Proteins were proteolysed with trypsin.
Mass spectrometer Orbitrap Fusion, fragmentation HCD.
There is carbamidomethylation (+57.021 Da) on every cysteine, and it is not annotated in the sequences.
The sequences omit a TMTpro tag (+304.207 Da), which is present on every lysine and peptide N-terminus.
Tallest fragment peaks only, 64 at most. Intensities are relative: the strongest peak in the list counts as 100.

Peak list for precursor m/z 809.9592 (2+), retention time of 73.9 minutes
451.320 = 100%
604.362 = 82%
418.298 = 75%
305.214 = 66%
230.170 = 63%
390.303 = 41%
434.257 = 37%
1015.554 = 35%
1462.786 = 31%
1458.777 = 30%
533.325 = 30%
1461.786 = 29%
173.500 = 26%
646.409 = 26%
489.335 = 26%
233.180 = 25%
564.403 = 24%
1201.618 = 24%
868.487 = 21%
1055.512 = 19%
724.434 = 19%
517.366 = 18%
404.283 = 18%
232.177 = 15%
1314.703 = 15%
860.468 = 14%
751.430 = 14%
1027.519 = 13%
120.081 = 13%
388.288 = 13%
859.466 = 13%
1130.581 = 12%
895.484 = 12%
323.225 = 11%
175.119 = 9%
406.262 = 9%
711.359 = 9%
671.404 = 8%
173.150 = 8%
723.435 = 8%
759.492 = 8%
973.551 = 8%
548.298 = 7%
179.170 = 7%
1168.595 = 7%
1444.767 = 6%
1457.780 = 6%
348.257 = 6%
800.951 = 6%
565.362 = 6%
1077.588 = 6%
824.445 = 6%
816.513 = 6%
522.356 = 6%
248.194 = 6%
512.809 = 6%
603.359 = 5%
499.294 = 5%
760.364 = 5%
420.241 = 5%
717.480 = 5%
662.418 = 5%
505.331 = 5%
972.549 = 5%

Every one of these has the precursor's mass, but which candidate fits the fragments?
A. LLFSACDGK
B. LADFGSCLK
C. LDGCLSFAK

B (LADFGSCLK). Matched b and y ions stand at 4 for A, 14 for B and 6 for C.

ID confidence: 99%
Fragment annotation: imm F (120.081) | cleaved tag (305.214) | a1 (390.303) | b1 (418.298) | y1 (451.320) | b2 (489.335) | y2 (564.403) | b3 (604.362) | a4 (723.435) | y3 (724.434) | b4 (751.430) | p-H2O(2+) (800.951) | y5 (868.487) | b6 (895.484) | y6 (1015.554) | a7 (1027.519) | b7 (1055.512) | y7 (1130.581) | b8 (1168.595) | y8 (1201.618)